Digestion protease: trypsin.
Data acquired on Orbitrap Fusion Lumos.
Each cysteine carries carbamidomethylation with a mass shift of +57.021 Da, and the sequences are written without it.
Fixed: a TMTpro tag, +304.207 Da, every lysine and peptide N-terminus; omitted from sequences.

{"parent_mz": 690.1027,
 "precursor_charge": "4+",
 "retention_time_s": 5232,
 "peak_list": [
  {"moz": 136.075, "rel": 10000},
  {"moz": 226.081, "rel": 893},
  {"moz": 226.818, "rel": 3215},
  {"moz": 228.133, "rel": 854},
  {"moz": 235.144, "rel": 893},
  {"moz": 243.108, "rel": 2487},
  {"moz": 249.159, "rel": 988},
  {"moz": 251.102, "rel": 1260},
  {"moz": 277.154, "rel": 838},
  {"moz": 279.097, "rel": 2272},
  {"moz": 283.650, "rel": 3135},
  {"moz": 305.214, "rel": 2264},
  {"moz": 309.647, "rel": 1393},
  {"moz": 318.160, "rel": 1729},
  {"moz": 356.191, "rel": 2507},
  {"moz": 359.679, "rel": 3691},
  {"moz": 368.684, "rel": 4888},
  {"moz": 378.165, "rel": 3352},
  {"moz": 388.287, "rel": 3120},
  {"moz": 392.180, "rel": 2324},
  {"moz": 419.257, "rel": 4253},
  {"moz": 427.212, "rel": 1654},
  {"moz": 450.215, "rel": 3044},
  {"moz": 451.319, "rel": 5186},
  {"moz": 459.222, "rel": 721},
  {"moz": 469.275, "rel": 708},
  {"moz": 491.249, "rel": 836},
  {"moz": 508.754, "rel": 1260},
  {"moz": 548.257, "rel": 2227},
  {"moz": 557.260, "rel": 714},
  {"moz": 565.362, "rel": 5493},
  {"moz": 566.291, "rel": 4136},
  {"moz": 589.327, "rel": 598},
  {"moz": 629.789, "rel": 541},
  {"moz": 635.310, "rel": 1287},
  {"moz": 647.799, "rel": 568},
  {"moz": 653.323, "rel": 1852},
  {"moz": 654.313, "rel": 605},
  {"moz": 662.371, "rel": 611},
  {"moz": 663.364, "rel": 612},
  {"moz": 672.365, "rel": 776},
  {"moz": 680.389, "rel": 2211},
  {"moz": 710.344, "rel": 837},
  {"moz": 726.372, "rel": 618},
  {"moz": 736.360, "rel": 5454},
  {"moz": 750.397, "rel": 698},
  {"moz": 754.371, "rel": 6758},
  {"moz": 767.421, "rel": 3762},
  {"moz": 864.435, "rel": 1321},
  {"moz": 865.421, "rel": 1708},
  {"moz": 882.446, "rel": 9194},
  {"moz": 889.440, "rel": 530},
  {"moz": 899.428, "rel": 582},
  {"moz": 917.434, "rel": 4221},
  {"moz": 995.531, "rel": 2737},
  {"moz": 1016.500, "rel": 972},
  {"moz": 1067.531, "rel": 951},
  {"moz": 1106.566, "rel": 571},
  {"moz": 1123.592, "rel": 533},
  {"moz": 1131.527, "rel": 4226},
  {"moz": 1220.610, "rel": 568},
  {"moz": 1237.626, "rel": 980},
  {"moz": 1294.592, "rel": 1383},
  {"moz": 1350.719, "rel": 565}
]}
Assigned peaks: 451.32 = y1+ +K; 565.36 = y2+ +N; 680.39 = y3+ +D; 767.42 = y4+ +S; 882.45 = y5+ +D; 995.53 = y6+ +I; 1123.59 = y7+ +Q; 1237.63 = y8+ +N; 1350.72 = y9+ +I; 419.26 = b1+ +N; 566.29 = b2+ +M(+15.99); 653.32 = b3+ +S; 754.37 = b4+ +T; 917.43 = b5+ +Y; 1016.50 = b6+ +V; 1131.53 = b7+ +D; 1294.59 = b8+ +Y; 662.37 = y3-H2O+; 663.36 = y3-NH3+; 750.40 = y4-NH3+; 864.44 = y5-H2O+; 865.42 = y5-NH3+; 1106.57 = y7-NH3+; 1220.61 = y8-NH3+; 589.33 = b3-CH4SO+; 635.31 = b3-H2O+; 736.36 = b4-H2O+; 899.43 = b5-H2O+; 1067.53 = b7-CH4SO+; 726.37 = a4+; 889.44 = a5+; 228.13 = int IN; 243.11 = int NQ; 249.16 = int YI-CO; 251.10 = int DY-CO; 277.15 = int YI; 279.10 = int DY; 356.19 = int INQ; 378.17 = int YVD; 392.18 = int DYI; 469.28 = int IINQ; 491.25 = int VDYI; 136.08 = Imm-Y; 305.21 = intact tag
Candidate sequences:
- NM(+15.99)STYVDYIINQIDSDNK | 0.99
Elemental formula: C107[13C]14H191N25[15N]4O41S; Monoisotopic mass: 2756.3824 Da; Bond coverage: 17 of 17; Measured neutral mass: 2756.382 Da